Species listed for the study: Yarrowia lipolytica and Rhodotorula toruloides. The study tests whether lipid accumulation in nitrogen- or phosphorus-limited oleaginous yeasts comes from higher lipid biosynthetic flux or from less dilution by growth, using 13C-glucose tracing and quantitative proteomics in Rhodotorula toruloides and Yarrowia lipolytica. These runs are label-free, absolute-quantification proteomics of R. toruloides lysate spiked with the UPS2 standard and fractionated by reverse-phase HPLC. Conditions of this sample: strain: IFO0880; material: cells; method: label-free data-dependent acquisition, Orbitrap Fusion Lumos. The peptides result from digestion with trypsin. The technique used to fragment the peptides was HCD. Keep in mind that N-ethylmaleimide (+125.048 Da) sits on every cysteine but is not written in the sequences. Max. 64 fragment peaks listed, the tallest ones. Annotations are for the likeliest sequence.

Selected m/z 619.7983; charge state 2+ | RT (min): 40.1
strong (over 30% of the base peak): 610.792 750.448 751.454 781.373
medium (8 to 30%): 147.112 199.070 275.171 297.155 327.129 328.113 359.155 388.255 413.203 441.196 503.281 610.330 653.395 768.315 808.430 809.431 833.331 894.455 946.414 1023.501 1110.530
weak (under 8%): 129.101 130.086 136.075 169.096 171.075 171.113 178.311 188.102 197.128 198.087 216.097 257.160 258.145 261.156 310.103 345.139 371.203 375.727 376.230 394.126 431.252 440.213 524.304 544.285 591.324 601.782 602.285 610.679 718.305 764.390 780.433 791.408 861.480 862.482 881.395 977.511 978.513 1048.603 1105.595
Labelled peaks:
610.792 prec-H2O 2+
781.373 y6
894.455 y7
1023.501 y8
833.331 b7-H2O
503.281 y4
328.113 b3-NH3
147.112 y1
1110.530 y9
441.196 b4-NH3
327.129 b3-H2O
199.070 b2-NH3
388.255 y3
275.171 y2
946.414 b8-H2O
129.101 y1-H2O
198.087 b2-H2O
258.145 y2-NH3
216.097 b2
345.139 b3
440.213 b4-H2O
257.160 y2-H2O
188.102 a2
130.086 y1-NH3
718.305 b6-H2O
136.075 Y immonium
394.126 YDD internal
Best match: QSEIYDDLQK, 99%
Modifications: none; Molecular formula: C53H83N13O21; Precursor mass error: -0.5 ppm; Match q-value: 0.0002; Neutral mass: 1237.582 Da; Order not shown by the fragments: Y5-D6
Looks chimeric with: RVDAPAPTPAQPPPVVNK (3+), giving y2 261.156, b3 371.203, b6 610.330, y6 653.395, y7 750.448, b8 808.430